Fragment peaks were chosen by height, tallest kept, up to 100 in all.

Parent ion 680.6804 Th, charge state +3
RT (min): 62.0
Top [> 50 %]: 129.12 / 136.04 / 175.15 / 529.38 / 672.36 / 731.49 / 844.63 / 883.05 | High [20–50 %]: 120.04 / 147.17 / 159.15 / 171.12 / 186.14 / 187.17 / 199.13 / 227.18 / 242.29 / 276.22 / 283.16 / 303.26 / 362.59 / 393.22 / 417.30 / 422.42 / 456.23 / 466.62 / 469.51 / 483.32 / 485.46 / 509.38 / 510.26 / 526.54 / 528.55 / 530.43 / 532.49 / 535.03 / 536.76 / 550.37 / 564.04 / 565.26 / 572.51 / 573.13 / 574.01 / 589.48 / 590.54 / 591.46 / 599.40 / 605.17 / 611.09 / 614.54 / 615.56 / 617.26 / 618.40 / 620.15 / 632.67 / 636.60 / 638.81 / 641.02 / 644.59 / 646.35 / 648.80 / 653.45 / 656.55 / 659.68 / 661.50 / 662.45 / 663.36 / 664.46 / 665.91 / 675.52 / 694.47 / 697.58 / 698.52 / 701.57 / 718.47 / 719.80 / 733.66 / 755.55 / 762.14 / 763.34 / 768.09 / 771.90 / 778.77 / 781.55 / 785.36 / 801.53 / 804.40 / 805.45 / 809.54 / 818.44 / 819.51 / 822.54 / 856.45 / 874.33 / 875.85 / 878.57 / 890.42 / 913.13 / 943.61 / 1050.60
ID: FKEISEAYEVLSDPEKR (0.99)
Modifications: none
Molecular formula: C91H142N22O31
Intensity explained: 23%
Cleavages seen: 13 of 16
Observed mass: 2039.019 Da
Order not fixed by the main ion series: F1-K2, E6-A7, P14-E15
Ions assigned: imm(F) (120.04); imm(Y) (136.04); y(1) (175.15); b(2) (276.22); y(2) (303.26); y(4) (529.38); y(4) isotope (530.43); y(9)++ (536.76); y(5) (644.59); y(12)++ (718.47); y(6) (731.49); y(13)++ (762.14); b(7) (805.45); y(14)++ (818.44); y(7) (844.63); y(15)++ (883.05); y(8) (943.61)

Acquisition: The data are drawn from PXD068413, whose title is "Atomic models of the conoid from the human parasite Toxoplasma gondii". The sample was obtained from Toxoplasma gondii. The proteins underwent trypsin digestion. Measured on Orbitrap Eclipse. Low-resolution MS/MS; allow 0.5 m/z on fragment masses.